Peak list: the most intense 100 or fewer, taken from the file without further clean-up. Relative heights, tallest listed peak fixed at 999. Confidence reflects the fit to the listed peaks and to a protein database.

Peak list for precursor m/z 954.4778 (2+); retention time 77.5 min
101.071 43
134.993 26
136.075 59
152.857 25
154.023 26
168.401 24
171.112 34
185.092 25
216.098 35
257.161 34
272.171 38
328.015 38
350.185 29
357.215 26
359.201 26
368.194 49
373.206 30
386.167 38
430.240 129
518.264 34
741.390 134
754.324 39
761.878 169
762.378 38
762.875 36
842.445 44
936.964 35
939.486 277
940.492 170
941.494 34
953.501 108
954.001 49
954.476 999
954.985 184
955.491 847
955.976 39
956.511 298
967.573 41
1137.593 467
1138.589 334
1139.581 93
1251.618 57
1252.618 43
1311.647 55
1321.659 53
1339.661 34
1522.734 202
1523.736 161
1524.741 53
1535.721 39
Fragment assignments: 272.171 -> y2 +PR | 359.201 -> y3 +S | 430.240 -> y4 +A | 842.445 -> y8 | 939.486 -> y9 +P | 1137.593 -> y11 +PT | 1251.618 -> y12 +N | 1522.734 -> y15 +PSS | 761.878 -> y15^2+ | 171.112 -> b2 +LG | 1321.659 -> y13-NH3 | 368.194 -> b4-H2O | 754.324 -> b8-NH3 | 954.476 -> precursor^2+ | 185.092 -> internal PS | 216.098 -> internal SQ | 386.167 -> internal PSSN | 101.071 -> immonium Q | 762.378 -> y15^2+ iso1 | 762.875 -> y15^2+ iso2 | 940.492 -> y9 iso1 | 941.494 -> y9 iso2 | 954.985 -> precursor^2+ iso1 | 1138.589 -> y11 iso1 | 1252.618 -> y12 iso1 | 1523.736 -> y15 iso1 | 1524.741 -> y15 iso2
Putative IDs:
1. LGSQPSSNPTPSPLDASPR, 99%
Calculated mass: 1906.9385 Da; Explained intensity: 64%; Backbone bonds with an ion: 9 of 18; Protein match: 1-phosphatidylinositol 4,5-bisphosphate phosphodiesterase beta-3 (PLCB3, Q01970); Position in protein: 900-918; Observed mass: 1906.941 Da

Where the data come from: Material from Homo sapiens was analysed. Experimental condition: material: cultured cells; method: SILAC triplex (light, medium, heavy), Q Exactive HCD DDA; mixed cell types: embryonic stem cells, embryonic stem cell-derived MSC, bone marrow-derived MSC; extract: nuclear protein fraction; fraction: 5. MS2 fragmentation method: HCD.